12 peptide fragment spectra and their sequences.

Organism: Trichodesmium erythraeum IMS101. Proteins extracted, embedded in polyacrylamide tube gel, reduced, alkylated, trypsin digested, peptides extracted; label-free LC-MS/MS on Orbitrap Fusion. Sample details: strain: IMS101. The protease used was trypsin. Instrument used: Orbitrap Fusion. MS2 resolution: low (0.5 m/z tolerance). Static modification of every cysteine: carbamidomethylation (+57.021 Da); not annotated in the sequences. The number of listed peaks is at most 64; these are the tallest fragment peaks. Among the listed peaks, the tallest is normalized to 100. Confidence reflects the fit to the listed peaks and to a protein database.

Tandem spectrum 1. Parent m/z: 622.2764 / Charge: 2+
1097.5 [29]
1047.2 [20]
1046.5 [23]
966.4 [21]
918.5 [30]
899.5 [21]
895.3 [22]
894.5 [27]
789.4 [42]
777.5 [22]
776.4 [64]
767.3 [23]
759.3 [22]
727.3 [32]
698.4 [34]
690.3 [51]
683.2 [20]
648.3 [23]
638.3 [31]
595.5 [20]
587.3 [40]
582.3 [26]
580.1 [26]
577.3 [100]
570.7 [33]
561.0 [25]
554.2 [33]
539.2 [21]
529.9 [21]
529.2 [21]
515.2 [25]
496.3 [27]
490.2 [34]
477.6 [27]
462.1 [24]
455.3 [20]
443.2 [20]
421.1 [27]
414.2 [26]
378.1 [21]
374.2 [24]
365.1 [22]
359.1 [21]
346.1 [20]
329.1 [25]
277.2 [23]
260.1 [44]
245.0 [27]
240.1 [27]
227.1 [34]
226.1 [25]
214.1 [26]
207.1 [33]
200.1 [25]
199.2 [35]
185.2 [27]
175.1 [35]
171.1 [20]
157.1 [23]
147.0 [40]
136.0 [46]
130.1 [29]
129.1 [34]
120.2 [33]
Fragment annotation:
147.0 → y1
260.1 → y2
490.2 → y4
894.5 → y7
1097.5 → b9
129.1 → y1-H2O
207.1 → a2
ID: FSDEQFDDIK (confidence 90%)
Mods: none
Share of listed intensity explained: 13%
Protein's organism: Trichodesmium erythraeum
Order not fixed by the main ion series: F1-D3, E4-F6

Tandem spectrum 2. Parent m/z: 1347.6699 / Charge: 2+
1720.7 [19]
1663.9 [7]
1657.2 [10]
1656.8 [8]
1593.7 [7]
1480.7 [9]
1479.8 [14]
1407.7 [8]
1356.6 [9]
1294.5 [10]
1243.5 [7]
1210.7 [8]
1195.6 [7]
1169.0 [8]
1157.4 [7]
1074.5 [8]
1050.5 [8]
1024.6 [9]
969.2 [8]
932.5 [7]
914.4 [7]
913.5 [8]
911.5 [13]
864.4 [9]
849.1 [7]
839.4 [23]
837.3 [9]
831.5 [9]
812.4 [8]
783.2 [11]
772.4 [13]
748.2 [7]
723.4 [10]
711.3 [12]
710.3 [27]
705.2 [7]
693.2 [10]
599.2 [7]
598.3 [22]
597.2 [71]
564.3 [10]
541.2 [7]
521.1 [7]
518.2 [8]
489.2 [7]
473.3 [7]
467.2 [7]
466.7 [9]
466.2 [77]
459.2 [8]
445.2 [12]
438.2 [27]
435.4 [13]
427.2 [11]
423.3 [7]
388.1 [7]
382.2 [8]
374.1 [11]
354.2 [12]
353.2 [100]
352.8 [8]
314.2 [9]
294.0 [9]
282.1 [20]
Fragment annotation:
294.0 → y2
705.2 → y5
1243.5 → y10
772.4 → y14²⁺
282.1 → b3
353.2 → b4
466.2 → b5
597.2 → b6
710.3 → b7
839.4 → b8
1720.7 → b17
541.2 → y4-NH3
693.2 → b7-NH3
438.2 → a5
354.2 → b4 M+1
598.3 → b6 M+1
711.3 → b7 M+1
ID: [-17.0265]-QVAAIMLEALQGEGGIRPGDM[+15.9949]TYFK (confidence 90%)
Mods: cyclisation to pyroglutamate on the N-terminus and oxidation on M21
Share of listed intensity explained: 53%
Protein's organism: Trichodesmium erythraeum
Order not fixed by the main ion series: Q1-A3, A9-Q11, G12-G15, I16-R17, P18-D20, M21-Y23, F24-K25

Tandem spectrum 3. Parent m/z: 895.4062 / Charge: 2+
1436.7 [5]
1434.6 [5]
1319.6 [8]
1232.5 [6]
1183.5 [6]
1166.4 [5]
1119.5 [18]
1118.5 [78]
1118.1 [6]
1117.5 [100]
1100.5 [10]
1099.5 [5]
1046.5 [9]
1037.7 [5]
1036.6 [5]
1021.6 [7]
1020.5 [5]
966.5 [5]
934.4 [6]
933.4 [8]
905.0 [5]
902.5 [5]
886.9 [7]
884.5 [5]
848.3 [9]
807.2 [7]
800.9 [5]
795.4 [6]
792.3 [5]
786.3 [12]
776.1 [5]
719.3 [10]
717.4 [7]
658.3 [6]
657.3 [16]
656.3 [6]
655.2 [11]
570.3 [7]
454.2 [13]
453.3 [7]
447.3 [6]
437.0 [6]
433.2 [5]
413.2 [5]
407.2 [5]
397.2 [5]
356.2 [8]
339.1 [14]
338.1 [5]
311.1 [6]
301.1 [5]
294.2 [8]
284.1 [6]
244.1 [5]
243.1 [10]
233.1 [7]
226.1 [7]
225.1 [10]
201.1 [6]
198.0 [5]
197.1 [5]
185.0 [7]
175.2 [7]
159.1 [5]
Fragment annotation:
175.2 → y1
570.3 → y4
657.3 → y5
786.3 → y6
933.4 → y7
1020.5 → y8
1117.5 → y9
1232.5 → y10
1319.6 → y11
1434.6 → y12
243.1 → b2
356.2 → b3
1099.5 → y9-H2O
1100.5 → y9-NH3
225.1 → b2-H2O
338.1 → b3-H2O
339.1 → b3-NH3
453.3 → b4-H2O
454.2 → b4-NH3
655.2 → b6-H2O
658.3 → y5 M+1
934.4 → y7 M+1
ID: QNLDSDPSFESFFTR (confidence 99%)
Mods: none
Share of listed intensity explained: 46%
Protein's organism: Trichodesmium erythraeum
Order not fixed by the main ion series: Q1-N2, F12-T14

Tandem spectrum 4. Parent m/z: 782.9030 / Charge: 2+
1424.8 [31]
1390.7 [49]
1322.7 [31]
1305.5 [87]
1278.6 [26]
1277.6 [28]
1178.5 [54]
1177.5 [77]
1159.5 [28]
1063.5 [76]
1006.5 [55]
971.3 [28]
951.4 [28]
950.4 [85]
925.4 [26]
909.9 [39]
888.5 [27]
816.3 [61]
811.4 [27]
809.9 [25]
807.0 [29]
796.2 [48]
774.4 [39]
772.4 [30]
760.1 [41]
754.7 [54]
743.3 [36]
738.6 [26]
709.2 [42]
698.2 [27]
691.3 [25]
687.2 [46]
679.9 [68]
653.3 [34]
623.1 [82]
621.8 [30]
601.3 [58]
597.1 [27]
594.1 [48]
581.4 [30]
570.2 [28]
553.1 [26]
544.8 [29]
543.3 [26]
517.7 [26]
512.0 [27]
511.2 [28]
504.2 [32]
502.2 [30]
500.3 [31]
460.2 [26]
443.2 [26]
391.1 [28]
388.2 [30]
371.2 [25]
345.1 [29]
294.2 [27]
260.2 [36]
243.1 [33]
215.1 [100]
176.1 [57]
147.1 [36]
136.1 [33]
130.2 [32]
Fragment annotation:
147.1 → y1
260.2 → y2
502.2 → y4
1322.7 → y11
243.1 → b2
950.4 → b8
1063.5 → b9
1177.5 → b10
1305.5 → b11
371.2 → y3-NH3
215.1 → a2
1277.6 → a11
388.2 → y3 or b3-H2O
1159.5 → y10 or b10-H2O
136.1 → immonium Y
951.4 → b8 M+1
1178.5 → b10 M+1
ID: EIYGDRTDINQLK (confidence 99%)
Mods: none
Share of listed intensity explained: 33%
Protein's organism: Trichodesmium erythraeum
Order not fixed by the main ion series: E1-I2, Y3-D8

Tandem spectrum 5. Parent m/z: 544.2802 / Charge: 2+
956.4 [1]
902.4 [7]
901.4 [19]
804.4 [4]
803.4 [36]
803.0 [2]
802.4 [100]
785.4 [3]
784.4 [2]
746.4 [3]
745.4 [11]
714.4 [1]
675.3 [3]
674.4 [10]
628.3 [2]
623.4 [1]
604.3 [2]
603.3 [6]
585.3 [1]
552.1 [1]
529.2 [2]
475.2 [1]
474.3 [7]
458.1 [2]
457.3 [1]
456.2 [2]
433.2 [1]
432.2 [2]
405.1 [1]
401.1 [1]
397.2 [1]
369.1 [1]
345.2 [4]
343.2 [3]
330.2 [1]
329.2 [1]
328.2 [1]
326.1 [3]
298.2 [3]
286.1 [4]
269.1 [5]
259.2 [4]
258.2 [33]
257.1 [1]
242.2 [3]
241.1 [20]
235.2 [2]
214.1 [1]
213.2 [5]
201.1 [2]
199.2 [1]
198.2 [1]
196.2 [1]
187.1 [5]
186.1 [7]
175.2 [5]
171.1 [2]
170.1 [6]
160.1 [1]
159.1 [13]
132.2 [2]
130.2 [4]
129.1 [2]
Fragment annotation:
175.2 → y1
345.2 → y3
474.3 → y4
603.3 → y5
674.4 → y6
745.4 → y7
802.4 → y8
901.4 → y9
286.1 → b2
343.2 → b3
456.2 → y4-H2O
785.4 → y8-NH3
269.1 → b2-NH3
326.1 → b3-NH3
258.2 → a2
475.2 → y4 M+1
604.3 → y5 M+1
675.3 → y6 M+1
746.4 → y7 M+1
902.4 → y9 M+1
ID: WVGAAEEAVR (confidence 99%)
Mods: none
Share of listed intensity explained: 60%
Protein's organism: Trichodesmium erythraeum
Order not fixed by the main ion series: A8-V9

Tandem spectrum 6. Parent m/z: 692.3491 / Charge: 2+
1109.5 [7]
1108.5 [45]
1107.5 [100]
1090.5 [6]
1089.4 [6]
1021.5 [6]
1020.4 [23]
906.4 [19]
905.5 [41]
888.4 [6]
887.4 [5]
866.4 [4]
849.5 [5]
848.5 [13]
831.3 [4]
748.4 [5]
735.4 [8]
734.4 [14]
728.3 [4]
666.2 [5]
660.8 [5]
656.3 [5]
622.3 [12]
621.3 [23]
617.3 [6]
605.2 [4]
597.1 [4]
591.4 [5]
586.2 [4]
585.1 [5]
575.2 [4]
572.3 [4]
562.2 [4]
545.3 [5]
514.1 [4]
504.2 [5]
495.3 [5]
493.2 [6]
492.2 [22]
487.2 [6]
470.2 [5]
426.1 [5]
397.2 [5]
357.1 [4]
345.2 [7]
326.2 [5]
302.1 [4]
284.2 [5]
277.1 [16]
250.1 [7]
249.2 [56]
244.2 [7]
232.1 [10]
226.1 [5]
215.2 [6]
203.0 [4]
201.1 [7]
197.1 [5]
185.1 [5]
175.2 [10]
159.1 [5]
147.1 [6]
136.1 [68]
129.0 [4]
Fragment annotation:
175.2 → y1
232.1 → y2
345.2 → y3
492.2 → y4
621.3 → y5
734.4 → y6
848.5 → y7
905.5 → y8
1020.4 → y9
1107.5 → y10
277.1 → b2
215.2 → y2-NH3
831.3 → y7-NH3
887.4 → y8-H2O
888.4 → y8-NH3
1089.4 → y10-H2O
1090.5 → y10-NH3
249.2 → a2
493.2 → y4 M+1
622.3 → y5 M+1
849.5 → y7 M+1
906.4 → y8 M+1
1108.5 → y10 M+1
ID: YLSDGNIEFLGR (confidence 99%)
Mods: none
Share of listed intensity explained: 62%
Protein's organism: Trichodesmium erythraeum
Order not fixed by the main ion series: Y1-L2

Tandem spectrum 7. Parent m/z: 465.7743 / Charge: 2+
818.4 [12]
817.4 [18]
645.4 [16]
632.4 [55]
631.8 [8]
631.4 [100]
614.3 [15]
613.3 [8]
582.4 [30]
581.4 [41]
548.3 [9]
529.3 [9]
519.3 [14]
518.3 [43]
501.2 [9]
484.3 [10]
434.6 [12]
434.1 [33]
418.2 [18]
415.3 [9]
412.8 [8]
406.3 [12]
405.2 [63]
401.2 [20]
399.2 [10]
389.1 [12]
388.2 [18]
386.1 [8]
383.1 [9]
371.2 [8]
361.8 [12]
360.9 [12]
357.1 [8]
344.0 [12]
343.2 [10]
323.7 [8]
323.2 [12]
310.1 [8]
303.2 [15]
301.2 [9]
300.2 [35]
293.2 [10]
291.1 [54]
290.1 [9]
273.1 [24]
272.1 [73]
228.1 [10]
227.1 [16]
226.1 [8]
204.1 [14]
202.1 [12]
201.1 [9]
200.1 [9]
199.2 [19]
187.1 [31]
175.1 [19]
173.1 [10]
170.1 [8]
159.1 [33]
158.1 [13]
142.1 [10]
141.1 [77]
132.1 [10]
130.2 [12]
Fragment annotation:
204.1 → y2
291.1 → y3
405.2 → y4
518.3 → y5
631.4 → y6
817.4 → y7
300.2 → b2
187.1 → y2-NH3
388.2 → y4-NH3
501.2 → y5-NH3
613.3 → y6-H2O
614.3 → y6-NH3
272.1 → a2
159.1 → immonium W
406.3 → y4 M+1
519.3 → y5 M+1
818.4 → y7 M+1
ID: LWLLNSGK (confidence 99%)
Mods: none
Share of listed intensity explained: 44%
Protein's organism: Trichodesmium erythraeum
Order not fixed by the main ion series: G7-K8

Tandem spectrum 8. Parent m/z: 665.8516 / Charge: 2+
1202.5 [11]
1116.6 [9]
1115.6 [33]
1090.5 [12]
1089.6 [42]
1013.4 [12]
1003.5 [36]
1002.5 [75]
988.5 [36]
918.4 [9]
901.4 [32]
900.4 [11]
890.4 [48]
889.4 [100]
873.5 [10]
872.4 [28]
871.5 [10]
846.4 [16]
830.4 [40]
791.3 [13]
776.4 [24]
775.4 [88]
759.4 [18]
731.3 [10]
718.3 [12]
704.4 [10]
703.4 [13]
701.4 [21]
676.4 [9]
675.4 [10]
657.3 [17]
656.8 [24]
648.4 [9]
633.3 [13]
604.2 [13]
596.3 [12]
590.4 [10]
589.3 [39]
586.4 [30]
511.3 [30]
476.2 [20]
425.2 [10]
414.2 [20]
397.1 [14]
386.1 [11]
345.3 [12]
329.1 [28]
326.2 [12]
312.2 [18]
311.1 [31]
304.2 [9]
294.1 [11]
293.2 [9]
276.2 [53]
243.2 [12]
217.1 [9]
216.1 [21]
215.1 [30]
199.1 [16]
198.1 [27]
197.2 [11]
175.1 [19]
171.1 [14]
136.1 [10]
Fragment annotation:
175.1 → y1
276.2 → y2
476.2 → y4
589.3 → y5
718.3 → y6
775.4 → y7
889.4 → y8
1002.5 → y9
1115.6 → y10
1202.5 → y11
216.1 → b2
329.1 → b3
701.4 → y6-NH3
872.4 → y8-NH3
198.1 → b2-H2O
311.1 → b3-H2O
425.2 → b4-NH3
596.3 → b6-NH3
414.2 → a4
656.8 → parent-H2O²⁺
590.4 → y5 M+1
776.4 → y7 M+1
873.5 → y8-NH3 M+1
890.4 → y8 M+1
1003.5 → y9 M+1
1116.6 → y10 M+1
ID: QSILNGEIAETR (confidence 99%)
Mods: none
Share of listed intensity explained: 57%
Protein's organism: Trichodesmium erythraeum
Order not fixed by the main ion series: A9-E10

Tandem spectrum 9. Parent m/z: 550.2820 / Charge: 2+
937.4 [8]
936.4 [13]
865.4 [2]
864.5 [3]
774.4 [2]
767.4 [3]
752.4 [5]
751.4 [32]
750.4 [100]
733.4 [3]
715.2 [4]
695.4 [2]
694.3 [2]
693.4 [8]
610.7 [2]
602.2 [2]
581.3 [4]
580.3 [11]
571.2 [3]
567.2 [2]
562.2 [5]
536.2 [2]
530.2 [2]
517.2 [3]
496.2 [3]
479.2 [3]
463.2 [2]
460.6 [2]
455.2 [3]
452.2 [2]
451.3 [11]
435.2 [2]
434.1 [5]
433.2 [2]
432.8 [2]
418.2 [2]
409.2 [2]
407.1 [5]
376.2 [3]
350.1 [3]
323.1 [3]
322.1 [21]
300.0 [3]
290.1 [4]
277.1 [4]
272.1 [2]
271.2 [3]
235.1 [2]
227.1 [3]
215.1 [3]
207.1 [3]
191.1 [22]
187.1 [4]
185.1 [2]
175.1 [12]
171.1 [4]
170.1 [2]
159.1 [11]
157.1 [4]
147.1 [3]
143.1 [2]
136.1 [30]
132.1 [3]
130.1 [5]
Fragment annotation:
175.1 → y1
451.3 → y3
580.3 → y4
693.4 → y5
750.4 → y6
936.4 → y7
350.1 → b2
407.1 → b3
157.1 → y1-H2O
271.2 → y2-NH3
433.2 → y3-H2O
562.2 → y4-H2O
733.4 → y6-NH3
322.1 → a2
159.1 → immonium W
452.2 → y3 M+1
581.3 → y4 M+1
694.3 → y5 M+1
751.4 → y6 M+1
937.4 → y7 M+1
ID: YWGLEYLR (confidence 99%)
Mods: none
Share of listed intensity explained: 60%
Protein's organism: Trichodesmium erythraeum
Order not fixed by the main ion series: Y6-L7

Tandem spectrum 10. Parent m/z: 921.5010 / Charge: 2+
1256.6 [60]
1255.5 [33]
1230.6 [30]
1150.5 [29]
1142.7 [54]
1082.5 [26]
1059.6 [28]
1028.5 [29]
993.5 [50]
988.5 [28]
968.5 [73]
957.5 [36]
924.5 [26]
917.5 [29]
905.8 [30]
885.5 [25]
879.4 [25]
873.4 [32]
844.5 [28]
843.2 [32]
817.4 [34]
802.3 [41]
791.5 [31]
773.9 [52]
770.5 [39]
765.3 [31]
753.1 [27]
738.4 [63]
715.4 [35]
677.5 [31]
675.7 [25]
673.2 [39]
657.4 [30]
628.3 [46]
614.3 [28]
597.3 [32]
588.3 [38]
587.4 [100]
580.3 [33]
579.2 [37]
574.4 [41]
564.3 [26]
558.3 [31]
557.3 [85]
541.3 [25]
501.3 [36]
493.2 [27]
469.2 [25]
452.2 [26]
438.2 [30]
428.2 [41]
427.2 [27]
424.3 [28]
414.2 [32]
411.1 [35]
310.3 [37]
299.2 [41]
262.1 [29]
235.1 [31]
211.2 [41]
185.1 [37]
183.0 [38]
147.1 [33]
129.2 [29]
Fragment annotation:
147.1 → y1
587.4 → y5
885.5 → y9
1150.5 → y11
579.2 → b5
957.5 → b8
1028.5 → b9
1142.7 → b11
1255.5 → b12
129.2 → y1-H2O
235.1 → a2
588.3 → y5 M+1
ID: YVTTNLHQAGGIPLVMK (confidence 90%)
Mods: none
Share of listed intensity explained: 20%
Protein's organism: Trichodesmium erythraeum
Order not fixed by the main ion series: Y1-N5, H7-Q8, P13-M16

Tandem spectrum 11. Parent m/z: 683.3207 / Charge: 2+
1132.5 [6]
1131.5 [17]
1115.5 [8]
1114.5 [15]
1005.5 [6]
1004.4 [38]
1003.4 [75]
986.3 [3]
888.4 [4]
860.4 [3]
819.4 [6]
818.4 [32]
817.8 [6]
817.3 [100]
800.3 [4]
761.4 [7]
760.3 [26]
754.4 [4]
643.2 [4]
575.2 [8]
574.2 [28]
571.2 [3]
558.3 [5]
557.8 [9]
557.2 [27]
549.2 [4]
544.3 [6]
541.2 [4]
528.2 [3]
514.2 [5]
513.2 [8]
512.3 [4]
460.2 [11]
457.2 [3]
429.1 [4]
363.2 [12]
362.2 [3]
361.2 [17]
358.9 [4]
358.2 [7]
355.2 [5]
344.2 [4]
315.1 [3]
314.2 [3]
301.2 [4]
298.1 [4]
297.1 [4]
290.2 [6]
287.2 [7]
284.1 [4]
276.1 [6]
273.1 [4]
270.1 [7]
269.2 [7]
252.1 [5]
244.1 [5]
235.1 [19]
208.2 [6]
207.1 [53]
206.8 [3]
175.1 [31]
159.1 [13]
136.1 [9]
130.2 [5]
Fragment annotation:
175.1 → y1
290.2 → y2
361.2 → y3
460.2 → y4
574.2 → y5
760.3 → y6
817.3 → y7
1003.4 → y8
1131.5 → y9
235.1 → b2
363.2 → b3
549.2 → b4
273.1 → y2-NH3
344.2 → y3-NH3
800.3 → y7-NH3
986.3 → y8-NH3
1114.5 → y9-NH3
888.4 → b7-H2O
207.1 → a2
557.2 → y5-NH3 or y9-H2O²⁺
159.1 → immonium W
362.2 → y3 M+1
575.2 → y5 M+1
761.4 → y6 M+1
1004.4 → y8 M+1
1115.5 → y9-NH3 M+1
1132.5 → y9 M+1
ID: SFQWGWNVADR (confidence 99%)
Mods: none
Share of listed intensity explained: 72%
Protein's organism: Trichodesmium erythraeum
Order not fixed by the main ion series: S1-F2

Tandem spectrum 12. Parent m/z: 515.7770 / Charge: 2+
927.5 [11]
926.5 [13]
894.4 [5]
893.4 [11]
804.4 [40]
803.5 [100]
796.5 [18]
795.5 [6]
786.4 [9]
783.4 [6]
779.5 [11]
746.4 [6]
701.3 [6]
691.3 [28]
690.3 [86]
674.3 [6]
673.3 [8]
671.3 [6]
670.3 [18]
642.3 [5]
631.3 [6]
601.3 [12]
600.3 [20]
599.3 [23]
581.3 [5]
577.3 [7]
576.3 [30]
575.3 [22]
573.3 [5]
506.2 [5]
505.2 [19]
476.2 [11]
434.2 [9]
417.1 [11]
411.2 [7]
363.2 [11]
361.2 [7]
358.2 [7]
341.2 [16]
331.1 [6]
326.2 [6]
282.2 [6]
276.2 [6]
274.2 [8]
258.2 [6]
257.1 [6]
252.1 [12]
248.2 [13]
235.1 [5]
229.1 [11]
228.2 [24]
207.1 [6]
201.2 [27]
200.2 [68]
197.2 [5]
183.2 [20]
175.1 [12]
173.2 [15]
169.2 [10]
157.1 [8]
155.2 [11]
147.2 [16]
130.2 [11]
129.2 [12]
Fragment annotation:
175.1 → y1
274.2 → y2
434.2 → y3
505.2 → y4
576.3 → y5
690.3 → y6
803.5 → y7
228.2 → b2
341.2 → b3
157.1 → y1-H2O
257.1 → y2-NH3
673.3 → y6-NH3
786.4 → y7-NH3
200.2 → a2
506.2 → y4 M+1
577.3 → y5 M+1
691.3 → y6 M+1
804.4 → y7 M+1
ID: NLLNAACVR (confidence 99%)
Mods: only the fixed ones
Share of listed intensity explained: 50%
Protein's organism: Trichodesmium erythraeum
Order not fixed by the main ion series: N1-L2